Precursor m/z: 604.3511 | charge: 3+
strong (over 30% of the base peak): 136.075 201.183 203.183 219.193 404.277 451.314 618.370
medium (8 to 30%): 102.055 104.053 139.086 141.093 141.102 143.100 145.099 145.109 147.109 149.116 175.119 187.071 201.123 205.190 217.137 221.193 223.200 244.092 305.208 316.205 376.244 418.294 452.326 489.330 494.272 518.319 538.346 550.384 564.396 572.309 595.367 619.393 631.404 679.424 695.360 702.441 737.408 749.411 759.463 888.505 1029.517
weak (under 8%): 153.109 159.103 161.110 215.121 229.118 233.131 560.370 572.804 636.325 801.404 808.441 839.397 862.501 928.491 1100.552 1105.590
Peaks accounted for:
- 451.31: y1
- 564.40: y2
- 679.42: y3
- 404.28: b1
- 518.32: b2
- 631.40: b3
- 702.44: b4
- 759.46: b5
- 888.51: b6
- 102.06: Imm-E
- 104.05: Imm-M
- 305.21: whole tag
Potential peptides:
1. [+304.2054]-VNLAGEMIDIK[+304.2054], probability 0.90
Modified residues: an iTRAQ 8-plex tag on the N-terminus and an iTRAQ 8-plex tag on K11 | Explained intensity: 29% | Bond coverage: 9 of 10 | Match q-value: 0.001

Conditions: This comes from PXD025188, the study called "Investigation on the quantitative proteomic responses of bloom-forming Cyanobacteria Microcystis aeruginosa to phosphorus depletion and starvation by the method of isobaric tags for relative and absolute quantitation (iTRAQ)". The sample under study is from Microcystis aeruginosa. Conditions of this sample: strain: FACHB-905; material: cells; medium: BG-11 with varied phosphorus; time: 7 days; mixed conditions: phosphorus 5.4 mg/L (2 replicates), 0.054 mg/L (3 replicates), 0 mg/L (3 replicates); fraction: SCX fraction 6. Proteins were subjected to digestion with trypsin. The peptide ions were fragmented by HCD; the mass spectrometer was Q Exactive HF.